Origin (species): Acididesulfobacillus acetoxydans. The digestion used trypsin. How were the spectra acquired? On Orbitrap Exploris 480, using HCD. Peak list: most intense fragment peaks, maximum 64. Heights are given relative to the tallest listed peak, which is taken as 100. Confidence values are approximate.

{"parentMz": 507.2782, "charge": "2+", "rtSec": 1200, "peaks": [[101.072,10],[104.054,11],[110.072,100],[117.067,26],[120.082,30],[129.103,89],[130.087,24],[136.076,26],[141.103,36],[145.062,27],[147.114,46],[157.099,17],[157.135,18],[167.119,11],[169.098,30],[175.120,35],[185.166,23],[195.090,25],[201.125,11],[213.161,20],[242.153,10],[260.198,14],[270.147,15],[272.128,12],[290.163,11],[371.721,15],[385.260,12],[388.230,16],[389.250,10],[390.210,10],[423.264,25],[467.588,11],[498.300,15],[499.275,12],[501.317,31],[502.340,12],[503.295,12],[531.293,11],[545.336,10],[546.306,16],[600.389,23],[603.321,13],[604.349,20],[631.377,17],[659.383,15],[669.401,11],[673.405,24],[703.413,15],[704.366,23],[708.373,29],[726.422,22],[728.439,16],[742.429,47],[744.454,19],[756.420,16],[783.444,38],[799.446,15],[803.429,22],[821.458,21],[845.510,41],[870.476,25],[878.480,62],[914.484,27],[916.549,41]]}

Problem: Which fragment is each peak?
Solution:
147.114: y1+ +K
742.429: y6+
371.721: y6++
914.484: y8+ +GD
157.099: b2+ +VG
272.128: b3+ +D
130.087: y1-NH3+
201.125: y2-NH3+
129.103: a2+
101.072: imm Q

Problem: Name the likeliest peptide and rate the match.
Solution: VGDPQWLAK
Chance of being right: 95%
Further peaks fit a co-eluting peptide: GSSGGFVYIK (2+, m/z 507.77): b2+ 145.062, y2+ 260.198, y3+ 423.264, y5+ 669.401, y6+ 726.422, y7+ 783.444, y8+ 870.476